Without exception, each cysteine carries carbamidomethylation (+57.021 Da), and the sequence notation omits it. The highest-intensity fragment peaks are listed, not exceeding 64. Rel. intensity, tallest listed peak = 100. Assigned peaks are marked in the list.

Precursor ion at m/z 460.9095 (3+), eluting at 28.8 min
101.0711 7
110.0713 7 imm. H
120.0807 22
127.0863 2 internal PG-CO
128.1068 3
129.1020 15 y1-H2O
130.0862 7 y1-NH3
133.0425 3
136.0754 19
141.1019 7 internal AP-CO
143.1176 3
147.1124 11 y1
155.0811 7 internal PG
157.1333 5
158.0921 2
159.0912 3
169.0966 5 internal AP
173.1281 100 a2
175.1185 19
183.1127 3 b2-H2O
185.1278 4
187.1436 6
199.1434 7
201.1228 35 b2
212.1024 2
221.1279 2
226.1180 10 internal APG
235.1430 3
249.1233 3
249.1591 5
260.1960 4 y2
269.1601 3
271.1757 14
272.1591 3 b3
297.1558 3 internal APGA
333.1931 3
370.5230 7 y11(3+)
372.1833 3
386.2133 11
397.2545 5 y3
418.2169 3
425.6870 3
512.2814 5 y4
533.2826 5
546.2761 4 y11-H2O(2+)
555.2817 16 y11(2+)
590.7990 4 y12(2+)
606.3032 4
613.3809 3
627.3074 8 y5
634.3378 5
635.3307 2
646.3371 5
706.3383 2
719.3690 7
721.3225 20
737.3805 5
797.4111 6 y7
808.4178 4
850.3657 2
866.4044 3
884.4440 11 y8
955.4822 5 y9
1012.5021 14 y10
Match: TVAPGASGLDDHLK
Posterior probability: 99%
Chemical formula: C59H97N17O21
Error: +1.6 ppm
Share of listed intensity explained: 58%
Backbone bonds with an ion: 11 of 13
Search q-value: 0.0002
Protein match: Coatomer subunit alpha (LOC116294130, A0A6P8HXX5)
Position in protein: 171-184
Observed mass: 1379.707 Da
Order not shown by the fragments: T1-V2, G8-L9

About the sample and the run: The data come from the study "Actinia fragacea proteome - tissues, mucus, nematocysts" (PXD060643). The biological material was derived from Actinia fragacea. Recorded for this sample: material: nematocysts; extract: SDT buffer protein extract, trypsin digest. Protease used: trypsin. Analysis was carried out on Q Exactive HF.